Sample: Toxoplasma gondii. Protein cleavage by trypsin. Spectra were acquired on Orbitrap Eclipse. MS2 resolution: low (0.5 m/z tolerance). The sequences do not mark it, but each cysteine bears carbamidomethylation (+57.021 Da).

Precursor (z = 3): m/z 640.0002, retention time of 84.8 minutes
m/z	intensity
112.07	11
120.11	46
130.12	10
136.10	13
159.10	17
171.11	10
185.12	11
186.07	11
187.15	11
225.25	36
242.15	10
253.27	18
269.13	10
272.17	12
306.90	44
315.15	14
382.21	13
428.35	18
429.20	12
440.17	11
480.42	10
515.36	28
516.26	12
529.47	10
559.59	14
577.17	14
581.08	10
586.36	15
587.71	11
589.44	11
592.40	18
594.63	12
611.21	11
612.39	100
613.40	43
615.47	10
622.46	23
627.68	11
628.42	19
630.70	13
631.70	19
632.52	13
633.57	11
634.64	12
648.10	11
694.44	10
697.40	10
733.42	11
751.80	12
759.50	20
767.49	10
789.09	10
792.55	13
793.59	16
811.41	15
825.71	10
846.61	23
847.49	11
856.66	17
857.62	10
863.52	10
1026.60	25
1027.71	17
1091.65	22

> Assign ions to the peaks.
y2 at 272.17; y4 at 428.35; y5 at 515.36; y6 at 612.39; y6 2+ at 306.90; y7 at 759.50; y8 at 846.61; y11 at 1091.65; b2 at 186.07; b5 at 586.36; b6-NH3 at 697.40; b17-H2O 2+ at 863.52; F immonium at 120.11; W immonium at 159.10; y5 iso1 at 516.26; y6 iso1 at 613.40; y8 iso1 at 847.49

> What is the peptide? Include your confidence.
NATLWQLSSASFPSGVPR
Estimated confidence: secure, 99%

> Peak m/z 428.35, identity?
The signal at m/z 428.35 corresponds to y4, namely the last 4 residues (GVPR), charge 1+.

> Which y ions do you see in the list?
y2, y4, y5, y6, y7, y8 and y11.